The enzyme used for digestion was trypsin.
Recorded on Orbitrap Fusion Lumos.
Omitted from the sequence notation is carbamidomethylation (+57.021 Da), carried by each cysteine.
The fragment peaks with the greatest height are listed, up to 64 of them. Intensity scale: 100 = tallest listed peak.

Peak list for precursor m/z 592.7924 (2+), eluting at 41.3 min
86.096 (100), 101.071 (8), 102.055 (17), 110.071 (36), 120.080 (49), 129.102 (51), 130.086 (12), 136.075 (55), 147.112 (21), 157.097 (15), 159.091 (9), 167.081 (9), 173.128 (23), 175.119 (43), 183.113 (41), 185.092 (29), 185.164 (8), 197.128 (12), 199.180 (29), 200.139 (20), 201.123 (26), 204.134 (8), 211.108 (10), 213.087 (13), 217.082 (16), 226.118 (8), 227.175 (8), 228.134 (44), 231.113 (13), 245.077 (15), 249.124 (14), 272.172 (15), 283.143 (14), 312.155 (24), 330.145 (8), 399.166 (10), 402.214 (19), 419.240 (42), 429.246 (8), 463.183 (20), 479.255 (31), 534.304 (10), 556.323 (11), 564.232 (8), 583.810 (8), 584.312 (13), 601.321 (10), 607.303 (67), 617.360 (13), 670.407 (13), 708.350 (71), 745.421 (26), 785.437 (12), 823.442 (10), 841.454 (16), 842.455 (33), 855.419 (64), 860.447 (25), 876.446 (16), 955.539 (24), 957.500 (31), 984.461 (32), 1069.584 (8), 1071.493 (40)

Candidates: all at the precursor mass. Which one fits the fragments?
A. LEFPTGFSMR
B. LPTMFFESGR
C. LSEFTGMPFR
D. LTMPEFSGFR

LSEFTGMPFR, choice C.

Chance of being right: 0.99
What each peak is: 175.119 [y1], 419.240 [y3], 607.303 [y5], 708.350 [y6], 855.419 [y7], 984.461 [y8], 1071.493 [y9], 201.123 [b2], 402.214 [y3-17], 183.113 [b2-18], 312.155 [b3-18], 173.128 [a2], 217.082 [int SE], 231.113 [int FT-18], 249.124 [int FT], 86.096 [imm. L/I], 102.055 [imm. E], 120.080 [imm. F]